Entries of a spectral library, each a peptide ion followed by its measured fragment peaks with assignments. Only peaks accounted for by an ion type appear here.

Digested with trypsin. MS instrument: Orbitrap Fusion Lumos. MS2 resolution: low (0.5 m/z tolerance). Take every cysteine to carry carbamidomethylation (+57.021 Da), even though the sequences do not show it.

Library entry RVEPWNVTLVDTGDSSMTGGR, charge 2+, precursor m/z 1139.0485
(695.3, 999) y7 | (968.5, 884) y10 | (385.3, 483) b3 | (1130.4, 483) p-H2O^2 | (1309.7, 378) b11
(696.3, 153) y7 M+1 | (969.4, 104) y10 M+1 | (1310.6, 99) b11 M+1 | (175.1, 91) y1 | (1582.8, 88) b14
(881.5, 82) b7 | (368.2, 80) b3-NH3 | (1083.6, 80) y11 | (157.2, 74) y1-H2O | (1194.7, 66) b10
(1095.6, 65) b9 | (782.5, 63) b6 | (608.4, 62) y6 | (357.3, 56) a3 | (853.6, 55) a7
(256.2, 47) b2 | (982.5, 45) b8 | (867.4, 39) y9 | (1066.4, 35) y11-NH3 | (386.3, 34) b3 M+1
(950.4, 34) y10-H2O | (668.5, 34) b5 | (1182.6, 31) y12 | (792.3, 31) y8-H2O | (640.4, 30) a5
(504.3, 30) y5-NH3 | (228.2, 30) a2 | (390.3, 30) y4 | (367.2, 30) b3-H2O | (1583.9, 29) b14 M+1
(239.2, 29) b2-NH3 | (810.5, 27) y8 | (765.5, 25) b6-NH3 | (521.4, 25) y5 | (1396.6, 24) y14
(591.3, 24) y6-NH3 | (232.2, 22) y2 | (590.4, 22) y6-H2O | (1067.5, 21) y11-NH3 M+1 | (864.4, 19) b7-NH3
P(correct): 99%

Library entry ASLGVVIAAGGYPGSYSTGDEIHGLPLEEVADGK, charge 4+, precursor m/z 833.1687
(136.2, 999) imm Y | (757.9, 753) y22^3 | (957.5, 531) y9 | (1136.2, 440) y22^2 | (934.1, 430) y18^2
(204.2, 293) y2 | (428.3, 257) b5 | (1127.6, 255) y11 | (390.2, 223) y4 | (958.5, 222) y9 M+1
(1087.7, 213) y21^2 | (319.2, 191) y3 | (129.2, 184) y1-H2O | (890.5, 172) y17^2 | (1015.7, 165) y19^2
(489.3, 160) y5 | (110.1, 158) imm H | (1059.3, 145) y20^2 | (410.3, 144) b5-H2O | (527.3, 143) b6
(747.4, 142) y7 | (711.5, 130) b8 | (618.3, 129) y6 | (1128.6, 114) y11 M+1 | (147.1, 113) y1
(159.1, 109) b2 | (622.4, 105) b7-H2O | (878.6, 102) b11-H2O | (429.2, 95) b5 M+1
P(correct): 99%

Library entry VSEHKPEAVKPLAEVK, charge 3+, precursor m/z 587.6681
(656.4, 999) y6 | (129.2, 784) y1-H2O | (246.2, 574) y2 | (554.8, 510) y15^3 | (758.5, 451) b14^2
(482.6, 320) y13^3 | (977.6, 299) b9 | (147.1, 281) y1 | (831.6, 278) y15^2 | (591.1, 261) y11^2
(655.0, 243) y12^2 | (553.5, 207) b10^2 | (723.6, 203) y13^2 | (328.9, 203) y6^2 | (227.3, 191) b4^2
(878.4, 170) b8 | (784.5, 165) y7 | (808.1, 161) b15^2 | (453.3, 154) b4 | (1180.7, 149) y11
(657.5, 146) y6 M+1 | (539.3, 133) b15^3 | (159.2, 123) a2 | (779.2, 119) y14-H2O^2 | (392.8, 114) y7^2
(477.9, 103) y9^2 | (489.3, 101) b9^2 | (187.1, 96) b2 | (110.2, 93) imm H | (439.7, 89) b8^2
(298.3, 87) b3-H2O | (559.3, 82) y5 | (787.9, 77) y14^2 | (694.0, 75) b13^2 | (638.5, 69) y6-H2O
(446.3, 68) y4 | (1105.6, 68) b10 | (978.5, 60) b9 M+1 | (959.5, 49) b9-H2O | (807.4, 47) b7
(601.9, 46) b11^2 | (883.5, 44) y8 | (169.1, 41) b2-H2O | (785.6, 41) y7 M+1 | (563.4, 39) b5-H2O
P(correct): 99%

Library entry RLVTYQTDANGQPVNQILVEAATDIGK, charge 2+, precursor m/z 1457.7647
(977.5, 999) b8 | (804.5, 847) y8 | (675.4, 831) y7 | (1347.7, 684) b12 | (604.3, 630) y6
(317.2, 607) y3 | (533.4, 539) y5 | (432.3, 518) y4 | (893.6, 512) b16^2 | (903.5, 499) y9
(204.3, 485) y2 | (978.5, 437) b8 M+1 | (1348.7, 390) b12 M+1 | (1016.6, 368) y10 | (904.5, 360) y9 M+1
(805.5, 359) y8 M+1 | (605.5, 317) y6 M+1 | (470.2, 291) b4 | (676.5, 271) y7 M+1 | (129.2, 254) a1 or y1-H2O
(1162.6, 203) b10 | (761.3, 197) b6 | (369.2, 194) b3 | (534.3, 182) y5 M+1 | (1017.6, 157) y10 M+1
(147.2, 155) y1 | (270.2, 150) b2 | (834.4, 148) a7 | (515.4, 144) y5-H2O | (633.3, 115) b5
(1129.6, 112) y11 | (586.4, 111) y6-H2O | (341.4, 110) a3 | (1319.6, 97) a12
P(correct): 99%

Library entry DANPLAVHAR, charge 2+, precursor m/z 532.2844
(763.5, 999) y7 | (553.3, 700) y5 | (382.4, 653) y7^2 | (482.4, 312) y4 | (187.2, 300) b2
(159.2, 300) a2 | (666.5, 289) y6 | (175.3, 241) y1 | (383.3, 214) y3 | (301.3, 150) b3
(246.3, 114) y2 | (523.6, 110) p-H2O^2 | (764.4, 107) y7 M+1 | (110.3, 103) imm H | (439.5, 100) y8^2
(273.3, 91) a3 | (398.3, 91) b4 | (877.6, 84) y8 | (381.3, 58) b4-NH3 | (554.3, 57) y5 M+1
(169.3, 49) b2-H2O
P(correct): 99%